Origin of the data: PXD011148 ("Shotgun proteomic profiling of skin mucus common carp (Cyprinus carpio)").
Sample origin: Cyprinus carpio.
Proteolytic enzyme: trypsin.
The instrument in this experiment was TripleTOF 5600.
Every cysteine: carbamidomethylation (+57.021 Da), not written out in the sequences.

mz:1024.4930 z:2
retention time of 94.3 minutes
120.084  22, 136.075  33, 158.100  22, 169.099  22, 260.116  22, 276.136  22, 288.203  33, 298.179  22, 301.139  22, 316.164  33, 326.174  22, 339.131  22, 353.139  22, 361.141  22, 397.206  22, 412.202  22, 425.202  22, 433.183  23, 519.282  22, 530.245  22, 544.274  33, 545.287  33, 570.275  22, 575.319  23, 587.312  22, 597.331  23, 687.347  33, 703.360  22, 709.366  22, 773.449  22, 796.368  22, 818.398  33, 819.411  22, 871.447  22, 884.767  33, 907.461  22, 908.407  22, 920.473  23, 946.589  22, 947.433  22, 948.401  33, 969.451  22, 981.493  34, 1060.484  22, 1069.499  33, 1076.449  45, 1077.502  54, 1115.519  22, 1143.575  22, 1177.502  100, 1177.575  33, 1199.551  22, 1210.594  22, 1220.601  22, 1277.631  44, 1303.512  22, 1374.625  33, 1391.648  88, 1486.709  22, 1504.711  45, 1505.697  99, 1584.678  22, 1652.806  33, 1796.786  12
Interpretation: [+42.0106]-SVPAFIDVTEEDQASELR
Confidence in the match: 99%
Not ruled out: n/a
PTMs: acetylation on the N-terminus; Molecular formula: C88H138N22O34; Matched intensity: 25%; Bonds covered: 10 of 17; Stretches of unproven order: S1-P3, D7-V8, T9-E10, A14-E16, L17-R18
Peaks accounted for: 288.203 (y2) | 298.179 (a3) | 316.164 (int PAF) | 326.174 (b3) | 397.206 (b4) | 544.274 (b5) | 575.319 (y5) | 703.360 (y6) | 818.398 (y7) | 871.447 (b8) | 947.433 (y8) | 1374.625 (y12-NH3) | 1391.648 (y12) | 1486.709 (y13-H2O) | 1504.711 (y13)